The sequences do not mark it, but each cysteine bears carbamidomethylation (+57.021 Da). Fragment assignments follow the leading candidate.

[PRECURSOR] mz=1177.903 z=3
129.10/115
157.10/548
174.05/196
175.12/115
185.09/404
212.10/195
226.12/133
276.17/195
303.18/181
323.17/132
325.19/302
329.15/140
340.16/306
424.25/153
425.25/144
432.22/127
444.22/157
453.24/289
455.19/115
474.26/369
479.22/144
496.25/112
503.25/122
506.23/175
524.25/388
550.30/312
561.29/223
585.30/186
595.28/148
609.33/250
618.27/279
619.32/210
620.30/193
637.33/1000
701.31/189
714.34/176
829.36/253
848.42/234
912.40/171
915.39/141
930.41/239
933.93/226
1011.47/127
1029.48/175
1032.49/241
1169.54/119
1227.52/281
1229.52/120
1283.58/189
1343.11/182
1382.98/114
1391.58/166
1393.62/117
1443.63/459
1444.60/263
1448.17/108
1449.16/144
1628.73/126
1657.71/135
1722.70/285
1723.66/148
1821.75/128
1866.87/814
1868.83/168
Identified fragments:
474.26,y4
561.29,y5
1032.49,y9
1169.54,y10
1283.58,y12
1443.63,y13
1866.87,y17
933.93,y17^2
1448.17,y26^2
185.09,b2
524.25,b5
637.33,b6
848.42,b8
129.10,y1-18
506.23,b5-18
619.32,b6-18
620.30,b6-17
157.10,a2
609.33,a6
212.10,internal PN
226.12,internal PQ
323.17,internal PPQ
325.19,internal NIP
340.16,internal PQN
424.25,internal VPIN
453.24,internal PQNI
503.25,internal PYLE
550.30,internal PPQNI
585.30,internal PNPYL
618.27,internal PYLED
714.34,internal PNPYLE
Sequence: SPPQNIPNPYLEDTVPINVCGGHSQQQSPTEK
Probability: 90%
Modified residues: only the fixed ones; Monoisotopic mass: 3530.6736 Da; Bond coverage: 11 of 31; Source protein: Junctional cadherin 5-associated protein (JCAD, Q9P266); Organism: Homo sapiens; Precursor neutral mass: 3530.687 Da; Residues the ladder does not order: S1-P2, P3-N5, P7-N8, P9-V15, P16-V19, S24-Q27, P29-K32

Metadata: Sample from Homo sapiens. Recorded for this sample: clinical group: histologically normal; time: adult; material: testis; extract: basic reversed-phase peptide fractionation; method: basic reversed-phase fractionation, LTQ Orbitrap Elite; fraction: 10. For digestion, trypsin was used. Peptide fragmentation: HCD.